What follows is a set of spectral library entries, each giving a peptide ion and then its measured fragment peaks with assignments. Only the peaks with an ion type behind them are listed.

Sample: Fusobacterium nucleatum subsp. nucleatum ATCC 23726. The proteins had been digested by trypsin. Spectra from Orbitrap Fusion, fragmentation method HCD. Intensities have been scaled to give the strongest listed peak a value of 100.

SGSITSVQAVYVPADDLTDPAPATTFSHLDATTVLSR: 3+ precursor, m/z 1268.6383
169.097	18	int(PA)
175.119	23	y(1)
200.103	16	int(QA)
232.093	21	b(3)
262.151	17	y(2)
263.139	15	int(VY)
270.145	19	int(PAT)
284.125	38	int(PAD)
299.172	42	int(VQA)
315.167	13	int(SVQ)
327.167	25	b(4)-H2O
334.176	19	int(AVY)
375.235	27	y(3)
386.204	20	int(SVQA)
399.152	94	int(PADD)
428.215	20	b(5)-H2O
446.225	23	b(5)
462.236	25	int(QAVY)
512.236	45	int(PADDL)
515.246	17	b(6)-H2O
575.352	14	y(5)
613.285	28	int(PADDLT)
614.315	35	b(7)-H2O
676.400	13	y(6)
747.437	100	y(7)
813.412	29	b(9)-H2O
831.423	35	b(9)
858.950	79	y(16)^2+
862.464	50	y(8)
894.468	19	y(17)^2+
912.481	18	b(10)-H2O
930.491	17	b(10)
942.996	87	y(18)^2+
975.547	37	y(9)
1112.606	33	y(10)
1199.638	46	y(11)
1306.647	47	y(25)^2+
1346.709	20	y(12)
1447.755	26	y(13)
1548.801	17	y(14)
1549.807	23	y(14) M+1
1716.892	71	y(16)
1884.982	78	y(18)
Chance of being right: 0.99

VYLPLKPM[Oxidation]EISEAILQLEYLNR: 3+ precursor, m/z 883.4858
175.119	20	y(1)
183.150	17	int(LP-CO)
201.124	5	int(IS)
211.144	20	int(LP)
217.082	11	int(SE)
235.145	71	a(2)
242.151	15	int(LQ)
243.134	6	int(EI)
263.140	100	b(2)
272.136	12	y(2)-NH3
288.120	10	int(SEA)
289.162	17	y(2)
339.240	23	int(PLK)
371.194	6	int(QLE)
374.139	9	int(PM[Oxidation]E)
376.224	23	b(3)
402.247	16	y(3)
487.223	13	int(PM[Oxidation]EI)
565.311	46	y(4)
694.355	58	y(5)
712.372	9	int(PLKPM[Oxidation]E)
744.395	5	b(13)^2+
807.438	61	y(6)
917.488	12	y(7)-H2O
918.476	19	y(7)-NH3
935.498	74	y(7)
1048.581	79	y(8)
1087.588	8	b(9)
1161.664	28	y(9)
1200.673	6	b(10)
1232.704	11	y(10)
1361.746	6	y(11)
1448.780	13	y(12)
1487.786	11	b(13)
1871.002	8	y(16)-CH4SO
Chance of being right: 0.99

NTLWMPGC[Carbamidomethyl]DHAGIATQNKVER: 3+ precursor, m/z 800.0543
159.092	20	imm. W
175.119	41	y(1)
188.103	19	a(2)
198.087	24	b(2)-H2O
199.072	17	b(2)-NH3
216.098	43	b(2)
242.150	11	int(AGI)
300.171	13	int(LW)
301.188	7	a(3)
311.172	27	b(3)-H2O
312.156	17	b(3)-NH3
315.112	8	int(PGC[Carbamidomethyl])
329.183	38	b(3)
430.140	16	int(PGC[Carbamidomethyl]D)
515.262	12	b(4)
567.199	15	int(PGC[Carbamidomethyl]DH)
638.237	20	int(PGC[Carbamidomethyl]DHA)
645.371	7	y(5)
662.362	10	y(12)^2+
662.863	14	y(12)^2+ M+1
828.401	12	y(15)^2+
867.922	11	y(16)-H2O^2+
868.419	20	y(16)-NH3^2+
874.476	17	y(7)
876.927	100	y(16)^2+
942.448	21	y(17)^2+
945.513	39	y(8)
1035.496	9	y(18)^2+
1058.596	10	y(9)
1115.618	52	y(10)
1186.656	40	y(11)
1323.715	17	y(12)
1324.718	18	y(12) M+1
Chance of being right: 0.99

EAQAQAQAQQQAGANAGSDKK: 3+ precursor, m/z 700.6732
172.108	5	int(AQ-CO)
173.092	14	a(2)
183.076	31	b(2)-H2O
200.103	50	int(AQ)
201.087	8	b(2)
257.125	9	int(QQ)
271.140	12	int(AQA)
275.208	19	y(2)
311.135	100	b(3)-H2O
328.162	21	int(QAQ)
329.146	12	b(3)
382.172	33	b(4)-H2O
399.199	14	int(AQAQ)
456.220	6	int(QAQQ)
510.232	13	b(5)-H2O
534.289	14	y(5)
578.788	6	y(12)-H2O^2+
581.268	13	b(6)-H2O
605.327	12	y(6)
687.343	9	y(14)^2+
719.369	11	y(7)
742.367	7	y(15)-H2O^2+
742.863	8	y(15)-NH3^2+
786.891	10	y(16)^2+
790.406	7	y(8)
842.412	9	y(17)-NH3^2+
847.428	41	y(9)
886.441	10	y(18)^2+
918.465	34	y(10)
1029.498	15	y(11)-NH3
1046.524	15	y(11)
1157.555	16	y(12)-NH3
1174.582	11	y(12)
1285.618	8	y(13)-NH3
1302.639	8	y(13)
1373.680	10	y(14)
Chance of being right: 0.99